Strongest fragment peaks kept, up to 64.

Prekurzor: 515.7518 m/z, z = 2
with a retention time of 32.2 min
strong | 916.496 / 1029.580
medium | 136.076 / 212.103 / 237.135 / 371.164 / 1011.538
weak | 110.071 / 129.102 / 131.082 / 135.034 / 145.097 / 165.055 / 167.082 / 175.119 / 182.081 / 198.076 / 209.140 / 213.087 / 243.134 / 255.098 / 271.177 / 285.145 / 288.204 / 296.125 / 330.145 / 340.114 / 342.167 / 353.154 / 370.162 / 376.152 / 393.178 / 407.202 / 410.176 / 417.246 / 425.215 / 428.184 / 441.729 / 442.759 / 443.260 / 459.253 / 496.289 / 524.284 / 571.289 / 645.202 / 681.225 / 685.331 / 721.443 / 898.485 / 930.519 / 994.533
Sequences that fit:
#1 HVSTVNPNY (0.90)
PTMs: none | Elemental formula: C45H67N13O15 | Precursor mass error: +1.1 ppm | Bond coverage: 6 of 8 | Order not fixed by the main ion series: H1-V2, S3-T4
Fragment ions:
ion	m/z
Imm-H	110.071
Imm-Y	136.076
y(1)	182.081
a(2)	209.140
b(2)	237.135
y(2)	296.125
y(3)-NH3	376.152
y(3)	393.178
b(4)-H2O	407.202
b(4)	425.215
a(5)	496.289
b(5)	524.284

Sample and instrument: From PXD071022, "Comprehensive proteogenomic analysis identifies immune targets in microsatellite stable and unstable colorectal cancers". The sample material stems from Homo sapiens. Recorded for this sample: material: primary tumor tissue (colon); clinical group: mucinous adenocarcinoma; extract: HLA class I peptides (W6/32 immunoprecipitation). No protease was used to prepare these peptides. Acquisition instrument: Orbitrap Ascend.